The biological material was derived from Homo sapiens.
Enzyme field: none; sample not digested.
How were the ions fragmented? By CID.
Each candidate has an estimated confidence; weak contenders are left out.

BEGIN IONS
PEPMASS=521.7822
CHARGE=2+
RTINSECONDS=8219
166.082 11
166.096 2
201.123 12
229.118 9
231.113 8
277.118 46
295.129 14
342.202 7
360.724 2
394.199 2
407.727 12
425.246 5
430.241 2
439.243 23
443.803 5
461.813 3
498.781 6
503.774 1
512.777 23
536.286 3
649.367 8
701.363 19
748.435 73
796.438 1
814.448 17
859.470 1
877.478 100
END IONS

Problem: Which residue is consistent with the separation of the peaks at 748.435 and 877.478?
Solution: For a gap of 129.043, the match is glutamate (E), with residue mass 129.043.

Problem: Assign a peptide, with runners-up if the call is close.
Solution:
1. DLIGHIVEF (prob. 99%)

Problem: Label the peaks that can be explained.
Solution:
a2 201.123
b2 229.118
y2-H2O 277.118
y2 295.129
b3 342.202
y3 394.199
y7(2+) 407.727
b8-H2O(2+) 430.241
b8(2+) 439.243
parent-H2O(2+) 512.777
b5 536.286
b6 649.367
y6 701.363
b7 748.435
y7-H2O 796.438
y7 814.448
b8-H2O 859.470
b8 877.478

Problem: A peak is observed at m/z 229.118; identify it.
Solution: The signal at m/z 229.118 corresponds to b2, namely the first 2 residues (DL), charge 1+.

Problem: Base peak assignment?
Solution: At m/z 877.478 the ion is b8, which denotes the first 8 residues (DLIGHIVE), charge 1+.